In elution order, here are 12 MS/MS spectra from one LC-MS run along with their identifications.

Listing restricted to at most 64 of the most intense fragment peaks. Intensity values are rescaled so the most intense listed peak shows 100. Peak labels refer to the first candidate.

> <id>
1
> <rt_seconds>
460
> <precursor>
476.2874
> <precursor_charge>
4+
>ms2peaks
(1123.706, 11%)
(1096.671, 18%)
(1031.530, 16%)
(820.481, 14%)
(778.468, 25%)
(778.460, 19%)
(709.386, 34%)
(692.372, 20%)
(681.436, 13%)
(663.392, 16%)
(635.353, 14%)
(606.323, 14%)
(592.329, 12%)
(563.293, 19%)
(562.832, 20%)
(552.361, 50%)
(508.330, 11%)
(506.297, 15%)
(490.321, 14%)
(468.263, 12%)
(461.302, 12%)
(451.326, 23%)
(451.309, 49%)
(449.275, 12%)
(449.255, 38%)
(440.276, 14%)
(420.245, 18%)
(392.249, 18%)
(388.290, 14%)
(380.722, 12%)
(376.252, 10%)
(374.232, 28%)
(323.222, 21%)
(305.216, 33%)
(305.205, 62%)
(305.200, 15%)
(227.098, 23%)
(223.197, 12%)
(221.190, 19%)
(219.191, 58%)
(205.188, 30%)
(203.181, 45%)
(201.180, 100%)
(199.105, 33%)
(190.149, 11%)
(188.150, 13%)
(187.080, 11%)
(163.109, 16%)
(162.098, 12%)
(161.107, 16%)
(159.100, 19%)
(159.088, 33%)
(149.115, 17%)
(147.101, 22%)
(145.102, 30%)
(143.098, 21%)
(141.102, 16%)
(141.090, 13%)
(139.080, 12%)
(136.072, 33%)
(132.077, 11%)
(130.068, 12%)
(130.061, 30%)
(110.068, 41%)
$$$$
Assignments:
whole tag 305.216
y_4-H2O++ 380.722
b_1+ 392.249
b_2+ 449.275
y_1+ 451.326
y_2+ 552.361
b_5++ 562.832
b_3+ 635.353
y_3-H2O+ 663.392
b_4+ 692.372
y_4+ 778.460
Potential peptides: {"[+304.2054]-SGWGK[+304.2054]PETK[+304.2054]": 0.90}
Molecular formula: C65[13C]21H140N21[15N]3O23
Neutral mass: 1901.120 Da

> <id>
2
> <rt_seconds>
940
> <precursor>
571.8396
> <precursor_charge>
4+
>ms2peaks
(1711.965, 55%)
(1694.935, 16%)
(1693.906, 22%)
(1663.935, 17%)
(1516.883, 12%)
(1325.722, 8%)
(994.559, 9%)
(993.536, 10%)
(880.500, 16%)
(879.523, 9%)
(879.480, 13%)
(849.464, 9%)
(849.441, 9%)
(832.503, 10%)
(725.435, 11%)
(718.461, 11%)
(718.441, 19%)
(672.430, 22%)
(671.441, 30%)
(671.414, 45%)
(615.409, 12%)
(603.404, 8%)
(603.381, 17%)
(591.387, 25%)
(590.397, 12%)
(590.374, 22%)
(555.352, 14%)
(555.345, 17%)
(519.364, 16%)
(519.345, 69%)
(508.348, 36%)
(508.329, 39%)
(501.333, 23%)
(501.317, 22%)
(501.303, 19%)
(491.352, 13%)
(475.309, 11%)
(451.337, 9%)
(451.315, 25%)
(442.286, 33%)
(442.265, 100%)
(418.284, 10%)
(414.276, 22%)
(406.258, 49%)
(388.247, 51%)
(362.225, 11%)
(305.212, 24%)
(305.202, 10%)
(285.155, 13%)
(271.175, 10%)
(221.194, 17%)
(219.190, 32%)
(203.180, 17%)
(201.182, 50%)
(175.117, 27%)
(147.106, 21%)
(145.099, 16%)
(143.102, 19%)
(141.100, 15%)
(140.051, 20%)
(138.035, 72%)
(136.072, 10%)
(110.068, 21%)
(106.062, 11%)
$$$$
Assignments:
imm(H) 110.068
whole tag 305.212
a_1+ 414.276
b_1+ 442.265
y_1+ 451.315
y_2+ 508.348
b_2+ 555.352
b_10-NH3++ 880.500
b_8+ 1516.883
b_9+ 1663.935
y_10-H2O+ 1711.965
Potential peptides: {"[+304.2054]-HIIGEK[+304.2054]DDFIGK[+304.2054]": 0.99}
Molecular formula: C83[13C]21H170N25[15N]3O28
Neutral mass: 2283.329 Da

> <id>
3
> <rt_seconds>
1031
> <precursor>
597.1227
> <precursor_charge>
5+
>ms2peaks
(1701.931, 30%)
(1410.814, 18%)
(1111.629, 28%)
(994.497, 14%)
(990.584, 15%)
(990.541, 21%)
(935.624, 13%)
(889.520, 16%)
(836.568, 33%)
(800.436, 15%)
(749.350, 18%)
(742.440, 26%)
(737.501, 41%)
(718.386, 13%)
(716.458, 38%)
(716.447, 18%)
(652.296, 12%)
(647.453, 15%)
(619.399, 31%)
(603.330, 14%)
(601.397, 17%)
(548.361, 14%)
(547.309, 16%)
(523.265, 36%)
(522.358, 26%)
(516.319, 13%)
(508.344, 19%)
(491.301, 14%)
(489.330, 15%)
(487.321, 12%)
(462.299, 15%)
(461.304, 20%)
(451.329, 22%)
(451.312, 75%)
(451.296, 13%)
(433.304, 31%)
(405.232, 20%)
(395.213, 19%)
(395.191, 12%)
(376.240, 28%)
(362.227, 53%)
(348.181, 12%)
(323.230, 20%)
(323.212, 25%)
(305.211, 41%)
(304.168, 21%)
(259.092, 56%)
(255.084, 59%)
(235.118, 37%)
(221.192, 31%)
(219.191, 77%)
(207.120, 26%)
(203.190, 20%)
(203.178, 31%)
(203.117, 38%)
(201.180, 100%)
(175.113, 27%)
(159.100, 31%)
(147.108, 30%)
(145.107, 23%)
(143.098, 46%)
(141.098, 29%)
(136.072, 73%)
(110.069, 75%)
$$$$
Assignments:
imm(H) 110.069
whole tag 305.211
y_10+++ 395.213
y_4+ 523.265
y_5+ 652.296
b_1+ 737.501
y_6+ 749.350
b_2+ 836.568
b_8+ 1410.814
b_10+ 1701.931
Potential peptides: {"[+304.2054]-K[+304.2054]VVSESDGYQPHLIAPEQGYR": 0.90}
Molecular formula: C119[13C]14H209N35[15N]2O40
From protein: Dynamin-related protein 1E (Ahy_A06g029976, A0A445CUQ5)
Neutral mass: 2980.577 Da

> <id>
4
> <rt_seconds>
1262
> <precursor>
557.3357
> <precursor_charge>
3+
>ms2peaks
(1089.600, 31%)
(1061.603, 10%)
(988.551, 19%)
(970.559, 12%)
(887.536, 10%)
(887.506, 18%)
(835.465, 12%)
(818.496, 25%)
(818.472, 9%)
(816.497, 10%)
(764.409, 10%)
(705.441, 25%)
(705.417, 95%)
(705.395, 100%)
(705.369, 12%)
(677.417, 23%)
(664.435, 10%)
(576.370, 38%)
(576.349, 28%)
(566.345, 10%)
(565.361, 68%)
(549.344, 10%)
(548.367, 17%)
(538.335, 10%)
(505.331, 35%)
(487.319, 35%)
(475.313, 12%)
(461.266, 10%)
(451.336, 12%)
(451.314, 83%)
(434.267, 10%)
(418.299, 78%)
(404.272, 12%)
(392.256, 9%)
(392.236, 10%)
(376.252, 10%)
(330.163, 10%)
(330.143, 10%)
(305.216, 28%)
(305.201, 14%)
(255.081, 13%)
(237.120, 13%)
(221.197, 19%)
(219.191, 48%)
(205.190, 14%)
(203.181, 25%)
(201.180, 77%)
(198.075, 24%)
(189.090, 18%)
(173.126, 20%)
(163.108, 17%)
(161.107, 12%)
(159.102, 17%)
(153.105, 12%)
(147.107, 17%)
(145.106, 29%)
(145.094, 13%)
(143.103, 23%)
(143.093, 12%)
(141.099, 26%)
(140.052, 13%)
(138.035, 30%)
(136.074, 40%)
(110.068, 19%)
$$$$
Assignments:
whole tag 305.216
b_1+ 418.299
y_1+ 451.314
b_2-H2O+ 487.319
b_2+ 505.331
a_3+ 548.367
y_2+ 565.361
b_3+ 576.370
y_3+ 664.435
a_4+ 677.417
b_4+ 705.417
b_5+ 818.496
b_6-H2O+ 887.506
b_7-H2O+ 988.551
Potential peptides: {"[+304.2054]-LSAELSTVNK[+304.2054]": 0.99}
Molecular formula: C59[13C]14H128N18[15N]2O23
Neutral mass: 1668.985 Da

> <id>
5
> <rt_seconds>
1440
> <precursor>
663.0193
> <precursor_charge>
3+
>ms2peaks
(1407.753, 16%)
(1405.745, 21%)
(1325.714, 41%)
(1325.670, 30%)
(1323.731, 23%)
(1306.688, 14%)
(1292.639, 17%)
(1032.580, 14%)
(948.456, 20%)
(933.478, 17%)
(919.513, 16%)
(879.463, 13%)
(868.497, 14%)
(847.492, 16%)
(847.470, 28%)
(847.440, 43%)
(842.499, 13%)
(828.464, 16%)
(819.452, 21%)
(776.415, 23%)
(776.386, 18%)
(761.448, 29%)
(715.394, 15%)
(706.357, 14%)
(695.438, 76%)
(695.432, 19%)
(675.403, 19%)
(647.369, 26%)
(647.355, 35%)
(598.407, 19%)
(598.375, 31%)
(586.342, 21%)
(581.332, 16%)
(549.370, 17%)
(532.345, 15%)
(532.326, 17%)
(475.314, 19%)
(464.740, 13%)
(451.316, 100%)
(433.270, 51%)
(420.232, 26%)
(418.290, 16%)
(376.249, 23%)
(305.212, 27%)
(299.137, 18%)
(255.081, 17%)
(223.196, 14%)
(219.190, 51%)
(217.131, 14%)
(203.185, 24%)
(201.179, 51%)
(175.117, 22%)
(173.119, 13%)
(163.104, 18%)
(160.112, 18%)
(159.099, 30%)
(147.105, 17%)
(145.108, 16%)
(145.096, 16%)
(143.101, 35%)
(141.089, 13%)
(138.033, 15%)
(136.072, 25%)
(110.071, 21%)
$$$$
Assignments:
whole tag 305.212
b_1+ 433.270
y_1+ 451.316
b_2+ 532.345
y_2+ 598.375
b_3+ 647.369
y_3+ 695.438
b_4+ 776.415
a_5+ 819.452
y_4+ 842.499
b_5+ 847.440
b_9+ 1292.639
Potential peptides: {"[+304.2054]-QVDEAPSNFPFK[+304.2054]": 0.99}
Molecular formula: C77[13C]14H139N21[15N]2O26
From protein: Mitochondrial glycoprotein (Ahy_B07g087860, A0A444YD64)
Neutral mass: 1986.036 Da

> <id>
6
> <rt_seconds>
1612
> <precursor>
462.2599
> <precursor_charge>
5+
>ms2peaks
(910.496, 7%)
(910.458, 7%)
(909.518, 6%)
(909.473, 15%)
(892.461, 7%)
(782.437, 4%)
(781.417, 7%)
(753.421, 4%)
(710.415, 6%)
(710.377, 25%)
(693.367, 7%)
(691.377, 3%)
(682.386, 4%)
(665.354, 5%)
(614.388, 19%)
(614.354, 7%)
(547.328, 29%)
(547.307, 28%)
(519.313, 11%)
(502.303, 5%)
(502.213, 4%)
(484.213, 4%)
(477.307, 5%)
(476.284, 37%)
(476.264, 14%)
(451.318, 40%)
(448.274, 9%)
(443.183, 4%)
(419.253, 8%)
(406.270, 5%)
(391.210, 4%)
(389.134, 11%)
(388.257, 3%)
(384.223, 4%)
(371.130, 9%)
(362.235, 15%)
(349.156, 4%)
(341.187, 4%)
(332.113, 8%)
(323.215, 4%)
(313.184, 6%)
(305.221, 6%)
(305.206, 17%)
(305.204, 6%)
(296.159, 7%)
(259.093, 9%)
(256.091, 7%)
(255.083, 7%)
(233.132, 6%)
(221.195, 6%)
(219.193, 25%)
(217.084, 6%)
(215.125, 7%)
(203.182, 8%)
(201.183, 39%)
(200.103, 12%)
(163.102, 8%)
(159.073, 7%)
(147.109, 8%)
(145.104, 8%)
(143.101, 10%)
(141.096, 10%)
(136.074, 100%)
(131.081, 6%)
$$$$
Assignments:
imm(Y) 136.074
internal AQ 200.103
internal TD 217.084
b_1+ 362.235
internal AQIA 384.223
y_1+ 451.318
b_2+ 476.284
a_3+ 519.313
b_3+ 547.307
y_2+ 614.388
a_4+ 682.386
y_10-NH3++ 691.377
b_4+ 710.377
a_5+ 753.421
b_5+ 781.417
b_6+ 909.473
Potential peptides: {"[+304.2054]-GNAYAQIAIGTDDVYK[+304.2054]": 0.99}
Molecular formula: C89[13C]14H163N25[15N]2O32
Neutral mass: 2306.263 Da

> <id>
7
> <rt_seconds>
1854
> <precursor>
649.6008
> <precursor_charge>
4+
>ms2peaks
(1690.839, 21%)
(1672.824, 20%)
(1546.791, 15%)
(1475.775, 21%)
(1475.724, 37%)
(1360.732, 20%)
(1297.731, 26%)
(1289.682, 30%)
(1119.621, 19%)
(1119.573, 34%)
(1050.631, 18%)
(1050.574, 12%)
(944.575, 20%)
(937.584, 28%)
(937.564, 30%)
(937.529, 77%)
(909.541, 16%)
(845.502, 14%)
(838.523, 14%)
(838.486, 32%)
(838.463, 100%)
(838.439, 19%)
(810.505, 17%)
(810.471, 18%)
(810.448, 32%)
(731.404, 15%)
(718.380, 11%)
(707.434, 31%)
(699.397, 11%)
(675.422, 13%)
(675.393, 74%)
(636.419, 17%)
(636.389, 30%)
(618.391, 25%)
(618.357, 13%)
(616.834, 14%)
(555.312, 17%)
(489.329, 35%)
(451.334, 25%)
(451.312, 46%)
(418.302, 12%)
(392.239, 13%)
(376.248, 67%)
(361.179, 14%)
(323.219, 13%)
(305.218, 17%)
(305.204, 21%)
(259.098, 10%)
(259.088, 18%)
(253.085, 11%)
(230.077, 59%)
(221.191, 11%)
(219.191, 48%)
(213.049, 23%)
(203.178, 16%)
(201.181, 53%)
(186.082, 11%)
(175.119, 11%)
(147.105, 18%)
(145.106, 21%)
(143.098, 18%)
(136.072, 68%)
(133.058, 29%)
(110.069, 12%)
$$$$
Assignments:
imm(H) 110.069
y_1+ 451.312
b_9++ 616.834
y_11++ 618.357
y_4-H2O+ 618.391
y_4+ 636.389
b_4+ 699.397
y_5+ 707.434
b_8+ 1119.573
b_10+ 1289.682
b_11+ 1360.732
b_12+ 1475.724
b_13+ 1546.791
b_15-H2O+ 1672.824
b_15+ 1690.839
Potential peptides: {"[+304.2054]-TVGHAGYELGADASGVVAGGAK[+304.2054]": 0.99}
Molecular formula: C99[13C]14H183N31[15N]2O36
From protein: Uncharacterized protein (DS421_19g665770, A0A6B9VBK0)
Neutral mass: 2594.374 Da

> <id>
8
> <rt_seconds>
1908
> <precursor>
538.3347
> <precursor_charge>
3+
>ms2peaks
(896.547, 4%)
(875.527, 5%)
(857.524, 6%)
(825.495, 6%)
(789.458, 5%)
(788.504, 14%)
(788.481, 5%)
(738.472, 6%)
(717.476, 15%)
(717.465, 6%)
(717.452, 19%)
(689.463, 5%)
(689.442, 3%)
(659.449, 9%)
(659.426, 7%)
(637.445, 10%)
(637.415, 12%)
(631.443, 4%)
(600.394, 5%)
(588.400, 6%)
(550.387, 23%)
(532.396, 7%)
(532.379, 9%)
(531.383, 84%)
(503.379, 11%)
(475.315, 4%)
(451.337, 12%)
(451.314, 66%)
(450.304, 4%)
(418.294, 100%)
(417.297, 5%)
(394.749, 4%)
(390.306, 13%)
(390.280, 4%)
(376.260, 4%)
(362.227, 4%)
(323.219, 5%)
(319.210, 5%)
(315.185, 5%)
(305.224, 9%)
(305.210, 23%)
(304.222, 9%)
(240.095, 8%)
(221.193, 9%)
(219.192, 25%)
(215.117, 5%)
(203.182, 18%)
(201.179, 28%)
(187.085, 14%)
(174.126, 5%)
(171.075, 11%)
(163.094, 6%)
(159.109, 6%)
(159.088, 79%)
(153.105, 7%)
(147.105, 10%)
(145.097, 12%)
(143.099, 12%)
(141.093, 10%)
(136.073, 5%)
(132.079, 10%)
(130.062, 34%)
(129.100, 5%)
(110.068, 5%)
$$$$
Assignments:
whole tag 305.210
y_3++ 319.210
a_1+ 390.306
b_1+ 418.294
y_1+ 451.314
a_2+ 503.379
b_2+ 531.383
y_2-H2O+ 532.379
y_2+ 550.387
y_3+ 637.415
a_3+ 689.463
b_3+ 717.465
y_4+ 738.472
b_4+ 788.504
y_5+ 825.495
b_5-H2O+ 857.524
b_5+ 875.527
y_6+ 896.547
Potential peptides: {"[+304.2054]-LLWASTSVK[+304.2054]": 0.99}
Molecular formula: C61[13C]14H125N17[15N]2O19
From protein: Uncharacterized protein (Ahy_A04g017076, A0A445D9V9)
Neutral mass: 1611.982 Da

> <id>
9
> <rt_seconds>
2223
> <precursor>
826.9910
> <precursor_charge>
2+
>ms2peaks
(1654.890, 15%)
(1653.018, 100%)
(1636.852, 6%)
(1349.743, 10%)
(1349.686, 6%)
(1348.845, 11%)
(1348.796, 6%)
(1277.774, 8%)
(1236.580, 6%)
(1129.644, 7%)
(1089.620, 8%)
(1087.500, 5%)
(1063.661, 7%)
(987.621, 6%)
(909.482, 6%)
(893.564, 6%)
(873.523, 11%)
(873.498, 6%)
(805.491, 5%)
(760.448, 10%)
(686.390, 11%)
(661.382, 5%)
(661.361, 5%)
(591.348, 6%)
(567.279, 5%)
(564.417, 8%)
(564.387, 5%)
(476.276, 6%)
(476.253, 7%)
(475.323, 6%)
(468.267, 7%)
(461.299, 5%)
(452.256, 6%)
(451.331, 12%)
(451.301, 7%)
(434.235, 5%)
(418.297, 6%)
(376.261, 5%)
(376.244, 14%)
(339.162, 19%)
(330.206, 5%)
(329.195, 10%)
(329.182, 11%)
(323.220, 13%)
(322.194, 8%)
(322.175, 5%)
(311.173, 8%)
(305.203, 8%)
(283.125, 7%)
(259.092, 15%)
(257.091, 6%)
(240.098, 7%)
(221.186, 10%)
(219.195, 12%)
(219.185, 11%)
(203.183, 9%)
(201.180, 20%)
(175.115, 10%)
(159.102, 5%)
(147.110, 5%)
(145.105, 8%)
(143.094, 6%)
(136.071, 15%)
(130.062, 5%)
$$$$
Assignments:
b_1+ 376.244
b_2+ 475.323
b_4+ 661.382
b_5+ 760.448
b_6+ 873.523
y_5+ 893.564
y_7+ 1063.661
b_8+ 1089.620
y_9+ 1277.774
Potential peptides: {"[+304.2054]-AVDAVITDLK[+304.2054]": 0.90}
Molecular formula: C60[13C]14H129N17[15N]2O22
Neutral mass: 1651.967 Da

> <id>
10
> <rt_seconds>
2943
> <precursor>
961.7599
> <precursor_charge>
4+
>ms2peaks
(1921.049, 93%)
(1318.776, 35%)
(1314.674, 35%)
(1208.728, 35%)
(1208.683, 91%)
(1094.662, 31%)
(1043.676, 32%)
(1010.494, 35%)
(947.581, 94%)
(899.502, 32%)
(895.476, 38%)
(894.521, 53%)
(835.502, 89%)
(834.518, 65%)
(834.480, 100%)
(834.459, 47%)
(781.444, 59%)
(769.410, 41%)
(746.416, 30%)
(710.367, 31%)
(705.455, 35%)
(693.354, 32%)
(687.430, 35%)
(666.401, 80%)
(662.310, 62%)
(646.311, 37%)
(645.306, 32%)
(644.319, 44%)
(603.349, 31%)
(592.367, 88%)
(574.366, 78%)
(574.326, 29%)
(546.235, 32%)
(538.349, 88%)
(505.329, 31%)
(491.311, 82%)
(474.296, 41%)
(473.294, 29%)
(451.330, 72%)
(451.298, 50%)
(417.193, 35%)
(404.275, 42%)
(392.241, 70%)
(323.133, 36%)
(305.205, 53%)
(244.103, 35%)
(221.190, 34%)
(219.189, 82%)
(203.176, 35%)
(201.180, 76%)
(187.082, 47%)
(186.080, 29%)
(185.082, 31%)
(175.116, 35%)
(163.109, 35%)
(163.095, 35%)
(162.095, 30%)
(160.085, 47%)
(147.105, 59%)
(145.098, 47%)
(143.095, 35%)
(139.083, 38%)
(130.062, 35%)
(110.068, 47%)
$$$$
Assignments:
b_1+ 392.241
b_2-H2O+ 473.294
b_2+ 491.311
y_2+ 538.349
internal PPGMY 546.235
b_3+ 592.367
internal PPGMYV 645.306
y_3+ 666.401
b_4-H2O+ 687.430
b_4+ 705.455
y_4+ 781.444
b_5+ 834.480
y_5+ 894.521
b_6+ 947.581
b_8+ 1208.683
Potential peptides: {"[+304.2054]-SVTIELFNPPGMYVIHQGPNQPLIIDQSK[+304.2054]": 0.90}
Molecular formula: C161[13C]14H279N43[15N]2O49S
Neutral mass: 3843.010 Da

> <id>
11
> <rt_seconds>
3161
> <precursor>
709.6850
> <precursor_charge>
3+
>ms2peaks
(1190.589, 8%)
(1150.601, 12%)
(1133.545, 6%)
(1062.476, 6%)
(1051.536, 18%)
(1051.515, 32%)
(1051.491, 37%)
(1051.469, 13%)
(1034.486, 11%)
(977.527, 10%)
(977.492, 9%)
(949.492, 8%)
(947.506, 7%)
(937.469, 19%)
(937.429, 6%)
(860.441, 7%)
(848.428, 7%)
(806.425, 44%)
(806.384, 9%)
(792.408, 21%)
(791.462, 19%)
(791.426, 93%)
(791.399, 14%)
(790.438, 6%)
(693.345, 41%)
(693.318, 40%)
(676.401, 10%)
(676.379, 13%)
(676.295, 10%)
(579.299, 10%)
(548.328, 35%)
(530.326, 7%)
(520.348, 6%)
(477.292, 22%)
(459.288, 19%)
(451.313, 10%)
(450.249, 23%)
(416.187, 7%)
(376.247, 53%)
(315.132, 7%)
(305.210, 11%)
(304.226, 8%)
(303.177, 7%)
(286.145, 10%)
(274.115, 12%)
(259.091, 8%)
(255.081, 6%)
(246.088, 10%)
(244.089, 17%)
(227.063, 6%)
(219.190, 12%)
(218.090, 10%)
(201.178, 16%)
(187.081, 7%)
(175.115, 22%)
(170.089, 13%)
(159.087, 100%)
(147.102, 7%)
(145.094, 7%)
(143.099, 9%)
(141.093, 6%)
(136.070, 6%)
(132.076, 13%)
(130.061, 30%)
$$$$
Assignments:
internal QD 244.089
internal NM 246.088
y_2-NH3+ 286.145
y_2+ 303.177
whole tag 305.210
b_1+ 376.247
y_3+ 450.249
b_2-H2O+ 459.288
b_2+ 477.292
a_3+ 520.348
b_3-H2O+ 530.326
b_3+ 548.328
y_4+ 579.299
y_5-NH3+ 676.295
b_4+ 676.401
y_5+ 693.318
b_5+ 791.426
y_6+ 806.425
y_7+ 937.469
b_6+ 977.492
y_8-NH3+ 1034.486
y_8+ 1051.491
y_9-NH3+ 1133.545
b_8+ 1190.589
Potential peptides: {"[+304.2054]-ATAQDWVNMINEFQR": 0.99}
Molecular formula: C86[13C]7H143N26[15N]O28S
From protein: Beta-glucosidase (Ahy_A04g020854, A0A445DIN3)
Neutral mass: 2126.033 Da

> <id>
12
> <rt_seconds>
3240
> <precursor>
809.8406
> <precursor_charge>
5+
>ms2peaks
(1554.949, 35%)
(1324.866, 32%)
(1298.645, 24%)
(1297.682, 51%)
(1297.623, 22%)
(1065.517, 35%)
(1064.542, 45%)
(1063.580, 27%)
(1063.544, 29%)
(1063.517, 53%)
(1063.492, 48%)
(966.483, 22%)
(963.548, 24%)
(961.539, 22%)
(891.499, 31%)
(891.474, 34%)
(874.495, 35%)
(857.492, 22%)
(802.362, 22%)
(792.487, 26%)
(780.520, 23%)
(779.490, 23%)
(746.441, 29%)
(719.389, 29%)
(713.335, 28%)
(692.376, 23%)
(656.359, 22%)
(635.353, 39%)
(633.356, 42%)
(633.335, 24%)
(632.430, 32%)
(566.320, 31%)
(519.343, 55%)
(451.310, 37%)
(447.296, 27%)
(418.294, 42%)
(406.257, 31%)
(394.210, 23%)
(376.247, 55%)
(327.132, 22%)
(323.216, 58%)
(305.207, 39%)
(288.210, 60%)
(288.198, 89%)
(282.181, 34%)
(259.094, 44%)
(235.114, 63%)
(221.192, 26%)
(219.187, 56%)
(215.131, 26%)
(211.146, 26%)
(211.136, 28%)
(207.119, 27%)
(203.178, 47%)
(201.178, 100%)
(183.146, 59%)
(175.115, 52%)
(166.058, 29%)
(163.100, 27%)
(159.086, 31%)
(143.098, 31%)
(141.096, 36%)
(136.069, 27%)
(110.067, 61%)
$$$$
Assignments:
b_1+ 406.257
b_2+ 519.343
b_3+ 632.430
y_7-H2O+ 719.389
b_4+ 779.490
y_10+ 966.483
y_11+ 1063.517
y_13+ 1297.623
b_6+ 1324.866
Potential peptides: {"[+304.2054]-TILFLK[+304.2054]NDGTLTPLAIELSVPHPGGDTFGAVSR": 0.90}
Molecular formula: C170[13C]14H298N46[15N]2O53
Neutral mass: 4044.167 Da

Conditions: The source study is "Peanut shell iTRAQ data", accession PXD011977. Organism: Arachis hypogaea. Recorded for this sample: run type: fraction series; material: shell; extract: high-pH reversed-phase peptide fraction; itraq channels: mixed treatment conditions. Protein cleavage by trypsin. Instrument used: TripleTOF 5600.